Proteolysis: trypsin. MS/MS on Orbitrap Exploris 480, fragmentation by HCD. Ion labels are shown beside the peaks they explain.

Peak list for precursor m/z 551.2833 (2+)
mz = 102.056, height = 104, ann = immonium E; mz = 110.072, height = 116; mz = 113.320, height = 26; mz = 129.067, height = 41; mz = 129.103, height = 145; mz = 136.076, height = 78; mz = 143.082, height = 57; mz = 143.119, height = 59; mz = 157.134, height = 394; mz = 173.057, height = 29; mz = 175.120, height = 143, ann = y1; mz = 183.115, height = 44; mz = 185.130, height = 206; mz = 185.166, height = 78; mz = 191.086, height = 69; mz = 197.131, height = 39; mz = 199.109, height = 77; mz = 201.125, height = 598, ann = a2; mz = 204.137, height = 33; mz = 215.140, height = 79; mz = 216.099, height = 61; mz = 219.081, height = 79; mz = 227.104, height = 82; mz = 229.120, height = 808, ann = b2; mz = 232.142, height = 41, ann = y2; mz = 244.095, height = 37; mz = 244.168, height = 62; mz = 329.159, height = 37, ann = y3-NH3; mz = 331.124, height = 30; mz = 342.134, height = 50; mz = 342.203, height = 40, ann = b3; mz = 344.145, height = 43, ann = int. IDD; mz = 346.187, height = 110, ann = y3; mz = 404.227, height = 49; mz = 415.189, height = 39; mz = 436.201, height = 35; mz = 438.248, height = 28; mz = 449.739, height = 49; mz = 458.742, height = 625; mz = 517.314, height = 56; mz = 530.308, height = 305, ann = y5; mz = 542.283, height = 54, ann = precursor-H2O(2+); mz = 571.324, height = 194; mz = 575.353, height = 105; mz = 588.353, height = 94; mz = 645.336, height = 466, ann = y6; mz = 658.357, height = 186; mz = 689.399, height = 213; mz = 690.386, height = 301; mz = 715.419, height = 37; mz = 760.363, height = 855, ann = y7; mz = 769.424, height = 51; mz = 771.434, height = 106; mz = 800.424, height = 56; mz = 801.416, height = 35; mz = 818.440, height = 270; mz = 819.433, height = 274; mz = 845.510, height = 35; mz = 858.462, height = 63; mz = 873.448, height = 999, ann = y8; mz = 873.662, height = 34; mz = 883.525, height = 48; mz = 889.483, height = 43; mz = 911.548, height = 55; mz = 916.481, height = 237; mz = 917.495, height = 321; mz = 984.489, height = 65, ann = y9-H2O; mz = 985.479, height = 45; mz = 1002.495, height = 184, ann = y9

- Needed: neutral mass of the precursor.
  1100.552 Da; that is (m/z − 1.00728) times 2.

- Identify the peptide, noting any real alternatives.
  {"VEIDDALNGR": 0.99}
Probably mixed in: ALVETALTQR [z=2] - 185.13 -> b2; 404.23 -> y3; 517.31 -> y4; 588.35 -> y5; 689.40 -> y6; 818.44 -> y7